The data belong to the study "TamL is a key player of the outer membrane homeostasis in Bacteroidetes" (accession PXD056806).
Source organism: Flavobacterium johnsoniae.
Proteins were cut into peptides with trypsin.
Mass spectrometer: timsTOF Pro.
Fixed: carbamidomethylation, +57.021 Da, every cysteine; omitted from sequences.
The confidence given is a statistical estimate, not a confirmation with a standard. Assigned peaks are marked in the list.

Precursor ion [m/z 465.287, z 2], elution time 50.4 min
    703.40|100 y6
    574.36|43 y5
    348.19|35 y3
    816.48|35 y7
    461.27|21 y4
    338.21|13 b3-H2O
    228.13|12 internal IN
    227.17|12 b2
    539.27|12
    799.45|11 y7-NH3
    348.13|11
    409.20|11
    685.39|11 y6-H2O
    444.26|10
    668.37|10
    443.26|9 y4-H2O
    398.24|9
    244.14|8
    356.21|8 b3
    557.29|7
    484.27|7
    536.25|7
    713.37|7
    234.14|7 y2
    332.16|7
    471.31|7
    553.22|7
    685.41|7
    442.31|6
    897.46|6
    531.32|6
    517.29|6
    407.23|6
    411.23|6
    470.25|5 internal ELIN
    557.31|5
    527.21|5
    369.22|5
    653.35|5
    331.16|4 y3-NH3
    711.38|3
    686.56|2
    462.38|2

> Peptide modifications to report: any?
No reportable modification.

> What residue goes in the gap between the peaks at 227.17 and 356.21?
The difference is 129.04, which corresponds to glutamate (E), residue mass 129.04.

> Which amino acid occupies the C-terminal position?
Lysine, symbol K.

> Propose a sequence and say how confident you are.
LIELINSK (prob. 98%)

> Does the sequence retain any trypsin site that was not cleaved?
The peptide contains none.